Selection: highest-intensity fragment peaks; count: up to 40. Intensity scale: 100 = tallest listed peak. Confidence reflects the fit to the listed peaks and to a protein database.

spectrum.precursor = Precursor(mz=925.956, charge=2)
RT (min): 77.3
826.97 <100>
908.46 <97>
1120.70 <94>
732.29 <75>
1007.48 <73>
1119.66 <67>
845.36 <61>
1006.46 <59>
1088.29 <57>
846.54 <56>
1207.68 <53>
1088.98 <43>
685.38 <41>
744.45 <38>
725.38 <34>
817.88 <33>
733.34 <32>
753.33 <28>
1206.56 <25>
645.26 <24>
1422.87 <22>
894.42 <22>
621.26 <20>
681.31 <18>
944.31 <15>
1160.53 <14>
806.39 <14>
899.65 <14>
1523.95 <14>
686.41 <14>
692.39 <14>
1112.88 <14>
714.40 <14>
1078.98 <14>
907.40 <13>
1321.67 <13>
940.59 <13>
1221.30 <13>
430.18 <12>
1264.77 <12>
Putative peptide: [+229.1629]-DLYANTVLSGGTTM[+15.9949]Y
Certainty: 99%
Modified residues: a TMT 6/10/11-plex tag on the N-terminus and oxidation on M14; Theoretical neutral mass: 1849.8971 Da; Measured neutral mass: 1849.897 Da; Residues whose order the peaks leave open: D1-Y3, G10-Y15
Fragment matches:
  430.18 y3+ or a2+
  621.26 b3+
  645.26 y6+
  692.39 b4+
  732.29 y7+
  733.34 y7+ iso1
  806.39 b5+
  845.36 y8+
  907.40 b6+
  944.31 y9+
  1006.46 b7+
  1119.66 b8+
  1206.56 b9+

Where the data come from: Sample species: Homo sapiens. Enzyme: trypsin. Spectra were recorded on Orbitrap Fusion Lumos using CID fragmentation. Low-resolution MS/MS; allow 0.5 m/z on fragment masses.